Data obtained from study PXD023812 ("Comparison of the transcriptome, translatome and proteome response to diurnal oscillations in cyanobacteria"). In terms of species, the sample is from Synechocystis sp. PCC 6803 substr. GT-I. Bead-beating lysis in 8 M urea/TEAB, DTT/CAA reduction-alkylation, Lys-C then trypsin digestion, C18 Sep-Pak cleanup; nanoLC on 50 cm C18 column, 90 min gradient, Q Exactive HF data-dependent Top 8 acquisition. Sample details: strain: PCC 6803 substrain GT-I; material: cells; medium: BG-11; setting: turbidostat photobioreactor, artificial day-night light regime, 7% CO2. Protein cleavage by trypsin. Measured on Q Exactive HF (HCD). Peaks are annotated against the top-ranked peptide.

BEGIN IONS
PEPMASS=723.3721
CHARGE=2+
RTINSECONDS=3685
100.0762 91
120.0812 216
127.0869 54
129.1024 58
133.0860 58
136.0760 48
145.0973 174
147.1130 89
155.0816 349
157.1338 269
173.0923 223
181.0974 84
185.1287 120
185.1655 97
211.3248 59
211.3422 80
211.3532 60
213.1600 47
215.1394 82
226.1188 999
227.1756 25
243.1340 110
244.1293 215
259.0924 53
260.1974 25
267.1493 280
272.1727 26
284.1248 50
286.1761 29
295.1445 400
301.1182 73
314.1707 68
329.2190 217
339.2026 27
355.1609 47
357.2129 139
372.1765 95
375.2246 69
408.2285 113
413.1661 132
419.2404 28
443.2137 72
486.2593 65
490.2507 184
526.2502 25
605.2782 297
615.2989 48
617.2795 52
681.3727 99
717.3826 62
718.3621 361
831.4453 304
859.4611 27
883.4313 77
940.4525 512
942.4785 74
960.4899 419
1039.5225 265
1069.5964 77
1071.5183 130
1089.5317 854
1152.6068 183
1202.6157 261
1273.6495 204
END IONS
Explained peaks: 147.11 = y1 +K | 260.20 = y2 +I | 375.22 = y3 +S[Formyl] | 490.25 = y4 +D | 605.28 = y5 +D | 718.36 = y6 +I | 831.45 = y7 +L | 960.49 = y8 +E | 1089.53 = y9 +E | 1202.62 = y10 +I | 1273.65 = y11 +A | 173.09 = b2 +AT | 244.13 = b3 +A | 357.21 = b4 +I | 486.26 = b5 +E | 615.30 = b6 +E | 1071.52 = b10 | 129.10 = y1-H2O | 942.48 = y8-H2O | 155.08 = b2-H2O | 226.12 = b3-H2O | 339.20 = b4-H2O | 145.10 = a2 | 329.22 = a4 | 157.13 = int. AI-CO | 185.13 = int. AI | 215.14 = int. IE-CO | 227.18 = int. LI | 243.13 = int. IE | 259.09 = int. EE | 286.18 = int. TAI | 314.17 = int. AIE | 372.18 = int. IEE | 443.21 = int. AIEE
Rank 1: ATAIEELIDDS[Formyl]IK
Probability: 90%
Mods: formylation on S11
Formula: C62H104N14O25
Theoretical neutral mass: 1444.7297 Da
Intensity explained: 66%
Bond coverage: 11 of 12
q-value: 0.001
Species: Synechocystis sp.
Neutral mass: 1444.730 Da
Stretches of unproven order: A1-T2